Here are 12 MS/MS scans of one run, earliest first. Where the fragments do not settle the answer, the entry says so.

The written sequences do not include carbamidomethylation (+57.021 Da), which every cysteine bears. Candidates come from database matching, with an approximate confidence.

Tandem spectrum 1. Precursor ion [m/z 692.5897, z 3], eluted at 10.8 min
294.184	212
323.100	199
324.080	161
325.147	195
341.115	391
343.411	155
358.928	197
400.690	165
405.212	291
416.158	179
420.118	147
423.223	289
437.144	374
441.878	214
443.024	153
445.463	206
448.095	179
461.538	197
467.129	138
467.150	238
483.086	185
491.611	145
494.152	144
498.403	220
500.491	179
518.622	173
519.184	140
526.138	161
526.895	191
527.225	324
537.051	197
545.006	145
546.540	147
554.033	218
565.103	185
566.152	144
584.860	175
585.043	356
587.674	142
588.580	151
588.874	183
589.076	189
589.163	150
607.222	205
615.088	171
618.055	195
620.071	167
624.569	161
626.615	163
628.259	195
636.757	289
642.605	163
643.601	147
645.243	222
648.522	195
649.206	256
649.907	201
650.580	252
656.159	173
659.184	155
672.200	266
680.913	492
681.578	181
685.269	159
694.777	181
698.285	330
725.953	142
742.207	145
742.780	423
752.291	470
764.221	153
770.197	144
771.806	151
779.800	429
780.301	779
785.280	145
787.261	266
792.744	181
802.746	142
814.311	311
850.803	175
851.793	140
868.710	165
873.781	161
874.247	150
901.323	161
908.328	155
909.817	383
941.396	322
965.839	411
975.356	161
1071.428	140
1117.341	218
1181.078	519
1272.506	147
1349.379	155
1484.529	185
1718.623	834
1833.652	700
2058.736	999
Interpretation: QNDCGDNSDEKDCDEFK
Certainty: 99%
Assignments: y2 (294.184) | y3 (423.223) | y5 (698.285) | y7 (941.396) | y10 (1272.506) | y10++ (636.757) | y13++ (779.800) | y14 (1718.623) | y15 (1833.652) | y16+++ (649.907) | y3-H2O (405.212) | y11-NH3++ (685.269) | y12-NH3++ (742.780) | y14-H2O++ (850.803) | y15-H2O++ (908.328) | y16-NH3++ (965.839) | b6-H2O (672.200) | b10-H2O (1117.341) | KDCD internal (519.184) | y13++ isotope (780.301)

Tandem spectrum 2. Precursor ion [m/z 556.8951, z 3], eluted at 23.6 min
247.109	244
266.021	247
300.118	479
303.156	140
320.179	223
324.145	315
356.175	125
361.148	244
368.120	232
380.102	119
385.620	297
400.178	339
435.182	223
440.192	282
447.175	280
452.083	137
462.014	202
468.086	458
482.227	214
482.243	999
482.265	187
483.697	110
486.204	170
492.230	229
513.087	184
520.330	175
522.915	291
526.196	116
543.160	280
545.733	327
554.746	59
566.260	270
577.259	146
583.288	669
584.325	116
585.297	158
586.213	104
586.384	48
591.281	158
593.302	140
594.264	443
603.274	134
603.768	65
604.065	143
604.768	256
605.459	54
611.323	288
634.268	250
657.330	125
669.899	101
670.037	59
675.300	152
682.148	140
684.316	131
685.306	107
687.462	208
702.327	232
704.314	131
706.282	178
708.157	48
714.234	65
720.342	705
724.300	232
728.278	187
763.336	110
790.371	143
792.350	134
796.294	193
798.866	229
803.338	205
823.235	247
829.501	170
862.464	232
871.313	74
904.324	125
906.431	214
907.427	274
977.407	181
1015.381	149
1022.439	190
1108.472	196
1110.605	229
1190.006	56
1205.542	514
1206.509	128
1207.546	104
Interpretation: ESSCPSDWHTYGSR
Certainty: 90%
Assignments: y4 (482.243) | y5 (583.288) | y6 (720.342) | y7 (906.431) | y9 (1108.472) | y9++ (554.746) | y10 (1205.542) | y10++ (603.274) | y5-NH3 (566.260) | y6-H2O (702.327) | y9-H2O++ (545.733) | y10-H2O++ (594.264) | PSDW internal (486.204)

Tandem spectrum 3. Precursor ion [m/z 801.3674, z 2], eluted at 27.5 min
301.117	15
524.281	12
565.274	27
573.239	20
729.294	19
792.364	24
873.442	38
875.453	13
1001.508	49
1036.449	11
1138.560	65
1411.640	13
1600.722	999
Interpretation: GNEYHQSYVVSYR
Certainty: 90%
Assignments: y4 (524.281) | y7 (873.442) | y8 (1001.508) | y9 (1138.560) | b3 (301.117) | b6 (729.294) | precursor-H2O++ (792.364)

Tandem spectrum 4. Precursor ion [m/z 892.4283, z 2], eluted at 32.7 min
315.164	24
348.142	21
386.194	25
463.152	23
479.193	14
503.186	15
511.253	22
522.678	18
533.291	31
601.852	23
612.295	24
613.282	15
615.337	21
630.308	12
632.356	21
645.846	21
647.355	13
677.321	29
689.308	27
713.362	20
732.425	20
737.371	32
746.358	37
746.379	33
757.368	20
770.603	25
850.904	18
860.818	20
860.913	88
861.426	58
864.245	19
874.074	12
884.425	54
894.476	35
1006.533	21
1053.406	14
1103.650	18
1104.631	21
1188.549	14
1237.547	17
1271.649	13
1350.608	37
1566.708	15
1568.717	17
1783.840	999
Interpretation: M(ox)FAEGEDKEVVVTDAK
Certainty: 90%
Assignments: y5 (533.291) | y6 (632.356) | b9 (1053.406) | b12 (1350.608) | b14 (1566.708) | y3-H2O (315.164) | y6-NH3 (615.337) | y12-H2O (1271.649) | b3-H2O (348.142)

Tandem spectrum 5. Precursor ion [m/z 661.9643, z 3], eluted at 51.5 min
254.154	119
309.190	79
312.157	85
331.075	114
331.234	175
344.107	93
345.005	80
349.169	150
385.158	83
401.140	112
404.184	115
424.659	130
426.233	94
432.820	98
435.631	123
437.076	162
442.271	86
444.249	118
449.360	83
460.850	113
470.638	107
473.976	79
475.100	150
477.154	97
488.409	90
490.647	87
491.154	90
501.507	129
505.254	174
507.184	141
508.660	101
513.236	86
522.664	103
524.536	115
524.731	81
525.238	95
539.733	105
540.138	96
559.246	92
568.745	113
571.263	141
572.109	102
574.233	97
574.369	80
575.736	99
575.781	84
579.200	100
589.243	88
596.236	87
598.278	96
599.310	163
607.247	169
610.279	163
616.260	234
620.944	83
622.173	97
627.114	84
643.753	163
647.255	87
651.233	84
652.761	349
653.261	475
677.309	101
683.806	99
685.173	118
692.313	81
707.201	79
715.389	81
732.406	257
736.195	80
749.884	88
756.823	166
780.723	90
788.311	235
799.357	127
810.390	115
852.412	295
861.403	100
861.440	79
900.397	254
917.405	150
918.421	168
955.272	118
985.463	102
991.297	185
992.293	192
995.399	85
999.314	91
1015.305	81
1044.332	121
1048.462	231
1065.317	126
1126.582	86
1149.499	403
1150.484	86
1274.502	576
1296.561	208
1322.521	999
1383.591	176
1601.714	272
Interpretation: AETGLESFTMGM(ox)NHLSDK
Certainty: 90%
Assignments: y3 (349.169) | y5 (599.310) | y8 (917.405) | y9 (1048.462) | y9++ (524.731) | y10 (1149.499) | y11 (1296.561) | y12 (1383.591) | y12++ (692.313) | y13++ (756.823) | y4-H2O (444.249) | y8-NH3 (900.397) | b9-H2O (918.421)

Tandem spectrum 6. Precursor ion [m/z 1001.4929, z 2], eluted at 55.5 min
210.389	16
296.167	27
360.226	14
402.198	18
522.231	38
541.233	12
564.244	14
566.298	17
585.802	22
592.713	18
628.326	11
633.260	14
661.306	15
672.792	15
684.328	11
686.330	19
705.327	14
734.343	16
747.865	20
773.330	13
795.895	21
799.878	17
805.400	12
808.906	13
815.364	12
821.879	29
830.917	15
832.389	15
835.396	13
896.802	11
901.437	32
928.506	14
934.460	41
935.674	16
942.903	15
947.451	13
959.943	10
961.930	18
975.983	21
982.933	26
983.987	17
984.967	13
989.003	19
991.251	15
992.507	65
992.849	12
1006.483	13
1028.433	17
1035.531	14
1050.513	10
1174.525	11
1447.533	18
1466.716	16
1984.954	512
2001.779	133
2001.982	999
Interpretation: QGGVASGFQHVVTNEMNVK
Certainty: 90%
Assignments: y3 (360.226) | y6 (734.343) | y7 (835.396) | y8 (934.460) | y10++ (585.802) | y15++ (830.917) | b9 (832.389) | b16++ (821.879) | b8-H2O (686.330) | b9-NH3 (815.364) | b11-H2O (1050.513) | b15-NH3++ (747.865) | precursor-H2O++ (992.507) | precursor (2001.982)

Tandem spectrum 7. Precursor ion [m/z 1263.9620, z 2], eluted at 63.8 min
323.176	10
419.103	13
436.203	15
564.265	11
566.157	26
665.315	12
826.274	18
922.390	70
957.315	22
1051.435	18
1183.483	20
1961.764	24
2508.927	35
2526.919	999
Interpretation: ECM(ox)EPYMDLCMEPCTQDSSK
Certainty: 90%
Assignments: y4 (436.203) | y5 (564.265) | y6 (665.315) | y8 (922.390) | y9 (1051.435) | y16 (1961.764) | b4 (566.157) | b6 (826.274) | b7 (957.315) | b3-H2O (419.103) | precursor (2526.919)

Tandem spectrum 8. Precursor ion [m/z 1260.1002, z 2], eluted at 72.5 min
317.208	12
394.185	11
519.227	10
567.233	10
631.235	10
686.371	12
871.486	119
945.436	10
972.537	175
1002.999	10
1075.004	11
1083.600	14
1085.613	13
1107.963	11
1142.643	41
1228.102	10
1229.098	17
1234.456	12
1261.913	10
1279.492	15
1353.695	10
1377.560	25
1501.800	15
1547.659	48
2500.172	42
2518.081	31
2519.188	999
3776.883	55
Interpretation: M(ox)IQEQEDECVVGITPSADAIIGK
Certainty: 60%
Assignments: y9 (871.486) | y10 (972.537) | y11 (1085.613) | y12 (1142.643) | b11 (1377.560) | b13 (1547.659) | precursor-CH4SO++ (1228.102) | precursor (2519.188)

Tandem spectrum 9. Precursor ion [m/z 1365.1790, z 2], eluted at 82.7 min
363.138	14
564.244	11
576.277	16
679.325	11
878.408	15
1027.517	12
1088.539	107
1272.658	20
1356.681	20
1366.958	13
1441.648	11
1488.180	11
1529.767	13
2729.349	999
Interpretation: YNALNTPNELQQAALPLLSNEQCK
Certainty: 45%
Not ruled out: YNAINTPNELQQAALPLLSNEQCK 15%
The sequence fits with Ile and with Leu.
Assignments (best match): y4 (564.244) | y7 (878.408) | y9 (1088.539) | y11 (1272.658) | b5 (576.277) | precursor (2729.349)

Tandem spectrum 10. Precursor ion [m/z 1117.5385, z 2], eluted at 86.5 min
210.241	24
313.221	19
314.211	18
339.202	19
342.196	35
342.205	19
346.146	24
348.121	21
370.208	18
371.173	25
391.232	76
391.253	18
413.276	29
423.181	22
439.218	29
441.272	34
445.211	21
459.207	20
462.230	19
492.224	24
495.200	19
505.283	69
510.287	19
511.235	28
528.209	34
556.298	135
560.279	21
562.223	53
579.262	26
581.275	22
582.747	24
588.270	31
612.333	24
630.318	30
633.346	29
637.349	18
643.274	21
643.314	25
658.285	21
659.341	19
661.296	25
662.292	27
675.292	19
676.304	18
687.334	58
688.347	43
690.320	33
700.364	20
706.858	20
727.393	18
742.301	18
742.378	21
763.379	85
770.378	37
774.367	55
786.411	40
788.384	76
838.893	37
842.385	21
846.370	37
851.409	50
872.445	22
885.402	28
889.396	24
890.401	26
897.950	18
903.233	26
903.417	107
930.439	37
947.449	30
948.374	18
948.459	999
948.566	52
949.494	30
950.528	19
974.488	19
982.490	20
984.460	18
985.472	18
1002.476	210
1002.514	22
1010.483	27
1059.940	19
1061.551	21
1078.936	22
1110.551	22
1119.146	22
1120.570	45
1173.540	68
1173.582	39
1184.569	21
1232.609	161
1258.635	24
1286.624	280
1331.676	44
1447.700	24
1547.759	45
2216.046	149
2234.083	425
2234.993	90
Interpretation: VEIVDMTDVNGIPSMQNPFK
Certainty: 99%
Assignments: y3 (391.232) | y4 (505.283) | y5 (633.346) | y7 (851.409) | y8 (948.459) | y9 (1061.551) | y11 (1232.609) | y12 (1331.676) | y14 (1547.759) | y14++ (774.367) | b3 (342.205) | b4 (441.272) | b5 (556.298) | b6 (687.334) | b7 (788.384) | b8 (903.417) | b9 (1002.476) | b11 (1173.540) | b12 (1286.624) | y8-H2O (930.439) | b7-H2O (770.378) | b8-H2O (885.402) | b9-H2O (984.460) | a3 (314.211) | a4 (413.276) | a6 (659.341) | a9 (974.488) | a12 (1258.635) | precursor (2234.083) | DMT internal (348.121) | b9-H2O isotope (985.472)

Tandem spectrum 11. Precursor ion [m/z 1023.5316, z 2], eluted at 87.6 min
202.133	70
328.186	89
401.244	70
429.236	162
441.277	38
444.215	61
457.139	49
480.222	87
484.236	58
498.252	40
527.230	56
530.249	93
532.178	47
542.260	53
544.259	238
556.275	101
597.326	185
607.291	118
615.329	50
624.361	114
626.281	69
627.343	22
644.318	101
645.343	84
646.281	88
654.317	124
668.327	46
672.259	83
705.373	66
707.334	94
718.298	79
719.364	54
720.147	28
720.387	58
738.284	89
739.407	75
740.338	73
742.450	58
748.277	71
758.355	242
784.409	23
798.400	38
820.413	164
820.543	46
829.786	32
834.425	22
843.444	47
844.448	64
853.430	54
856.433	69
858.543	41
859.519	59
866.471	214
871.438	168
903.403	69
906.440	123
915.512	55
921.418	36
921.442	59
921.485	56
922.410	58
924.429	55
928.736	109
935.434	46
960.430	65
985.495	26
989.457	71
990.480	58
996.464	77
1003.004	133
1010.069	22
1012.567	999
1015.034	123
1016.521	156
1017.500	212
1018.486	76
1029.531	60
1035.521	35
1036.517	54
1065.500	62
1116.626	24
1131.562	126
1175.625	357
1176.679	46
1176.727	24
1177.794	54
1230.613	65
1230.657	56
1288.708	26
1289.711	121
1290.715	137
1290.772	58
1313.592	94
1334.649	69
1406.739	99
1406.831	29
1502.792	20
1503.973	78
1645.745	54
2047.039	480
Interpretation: ISDIDVDLYPVENDVIVK
Certainty: 90%
Assignments: y8 (915.512) | y9 (1012.567) | y10 (1175.625) | y11 (1288.708) | y13 (1502.792) | b4 (429.236) | b5 (544.259) | b7 (758.355) | b8 (871.438) | b10 (1131.562) | b11 (1230.613) | b7-H2O (740.338) | b8-H2O (853.430) | a8 (843.444) | IDV internal (328.186)

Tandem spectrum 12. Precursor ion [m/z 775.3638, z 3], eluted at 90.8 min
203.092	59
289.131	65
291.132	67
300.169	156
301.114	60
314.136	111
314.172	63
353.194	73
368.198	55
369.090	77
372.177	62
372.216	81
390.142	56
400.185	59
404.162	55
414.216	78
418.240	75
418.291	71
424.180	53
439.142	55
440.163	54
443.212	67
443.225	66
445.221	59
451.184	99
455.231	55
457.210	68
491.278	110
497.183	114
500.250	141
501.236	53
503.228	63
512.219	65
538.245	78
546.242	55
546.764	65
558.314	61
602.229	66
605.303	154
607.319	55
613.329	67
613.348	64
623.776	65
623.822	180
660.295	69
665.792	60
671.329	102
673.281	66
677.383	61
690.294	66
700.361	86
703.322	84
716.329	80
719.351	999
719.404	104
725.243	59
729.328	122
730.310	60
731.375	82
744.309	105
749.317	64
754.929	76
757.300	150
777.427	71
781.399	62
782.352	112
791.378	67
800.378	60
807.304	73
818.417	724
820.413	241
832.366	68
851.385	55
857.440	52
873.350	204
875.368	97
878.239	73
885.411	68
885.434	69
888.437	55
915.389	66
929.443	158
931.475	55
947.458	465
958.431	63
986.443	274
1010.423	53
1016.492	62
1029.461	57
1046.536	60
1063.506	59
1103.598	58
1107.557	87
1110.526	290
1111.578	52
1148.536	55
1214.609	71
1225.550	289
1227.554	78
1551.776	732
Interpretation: LWAIEDEEIDYEVNDALMR
Certainty: 98%
Assignments: y5 (605.303) | y6 (719.351) | y7 (818.417) | y8 (947.458) | y9 (1110.526) | y10 (1225.550) | b2 (300.169) | b5 (613.329) | b8 (986.443) | y2-NH3 (289.131) | y8-H2O (929.443) | y9-H2O++ (546.764) | b3-H2O (353.194) | NDA internal (301.114) | AIE internal (314.172) | EEI internal (372.177) | VNDA internal (400.185) | WAIE internal (500.250)

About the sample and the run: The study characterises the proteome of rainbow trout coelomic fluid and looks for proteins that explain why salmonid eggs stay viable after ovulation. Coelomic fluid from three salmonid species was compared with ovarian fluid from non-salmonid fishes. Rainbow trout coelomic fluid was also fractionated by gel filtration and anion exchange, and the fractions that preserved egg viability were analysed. Whole fluids stacked on NuPAGE gel and in-gel trypsin digested; HPLC fractions digested in solution. nanoLC on Aurora C18 column with 120 min (fluids) or 40 min (fractions) gradient, timsTOF Pro PASEF DDA. The digest was prepared with trypsin. The mass spectrometer used for acquisition was timsTOF Pro.